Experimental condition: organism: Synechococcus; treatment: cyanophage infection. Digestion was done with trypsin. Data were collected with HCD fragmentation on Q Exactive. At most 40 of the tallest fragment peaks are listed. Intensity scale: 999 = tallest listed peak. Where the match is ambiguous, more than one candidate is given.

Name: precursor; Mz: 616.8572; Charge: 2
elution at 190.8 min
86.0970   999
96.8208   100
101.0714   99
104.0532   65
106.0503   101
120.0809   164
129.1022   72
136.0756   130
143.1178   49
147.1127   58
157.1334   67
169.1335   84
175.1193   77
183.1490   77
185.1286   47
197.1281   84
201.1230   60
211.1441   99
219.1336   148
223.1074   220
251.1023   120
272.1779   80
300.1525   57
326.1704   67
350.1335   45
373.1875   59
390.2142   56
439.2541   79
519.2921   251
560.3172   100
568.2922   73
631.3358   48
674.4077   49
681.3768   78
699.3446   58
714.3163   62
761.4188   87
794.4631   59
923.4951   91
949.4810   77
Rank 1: LPVELIFVM[Oxidation]R
Match probability: 99%
Chemical formula: C58H97N13O14S | Matched intensity: 50% | Bonds covered: 7 of 9 | Residues whose order the peaks leave open: F7-M9
Fragment annotation:
y1: 175.1193
y4: 568.2922
y5: 681.3768
y6: 794.4631
y7: 923.4951
y9(2+): 560.3172
b2: 211.1441
b4: 439.2541
a2: 183.1490
int. PV-28: 169.1335
int. PV: 197.1281
int. PVE: 326.1704
immonium L/I: 86.0970
immonium M: 104.0532
immonium F: 120.0809